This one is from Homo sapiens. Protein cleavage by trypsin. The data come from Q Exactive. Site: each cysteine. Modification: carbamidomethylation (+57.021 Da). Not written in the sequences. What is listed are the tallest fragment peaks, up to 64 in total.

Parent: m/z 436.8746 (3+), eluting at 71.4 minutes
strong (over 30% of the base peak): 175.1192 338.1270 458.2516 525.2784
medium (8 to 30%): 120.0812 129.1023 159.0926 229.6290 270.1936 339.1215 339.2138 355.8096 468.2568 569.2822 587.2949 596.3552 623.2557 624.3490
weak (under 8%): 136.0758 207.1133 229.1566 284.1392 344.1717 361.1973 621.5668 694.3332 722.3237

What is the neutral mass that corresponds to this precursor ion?
Taking the proton mass 1.00728 off the m/z and then multiplying by 3 gives 1307.602 Da.

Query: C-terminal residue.
R, that is, arginine.

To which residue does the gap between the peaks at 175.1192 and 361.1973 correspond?
Here the gap is 186.0781, a match for tryptophan (W) with its residue mass of 186.0793.

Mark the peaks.
175.1192 -> y1 +R, 361.1973 -> y2 +W, 458.2516 -> y3 +P, 229.6290 -> y3²⁺, 587.2949 -> y4 +E, 270.1936 -> b2 +RL, 623.2557 -> b5 +S[Phospho]EG, 722.3237 -> b6 +V, 344.1717 -> y2-NH3, 569.2822 -> y4-H2O, 339.2138 -> b3-H3PO4, 468.2568 -> b4-H3PO4, 525.2784 -> b5-H3PO4, 624.3490 -> b6-H3PO4, 694.3332 -> a6, 284.1392 -> internal PW, 159.0926 -> Imm-W

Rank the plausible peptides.
RLS[Phospho]EGVEPWR (secure, 99%)

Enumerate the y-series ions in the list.
y1, y2, y3 and y4.

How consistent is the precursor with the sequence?
The m/z should be 436.8747 in theory, so the error is -0.3 ppm.

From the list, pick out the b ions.
b2, b5 and b6.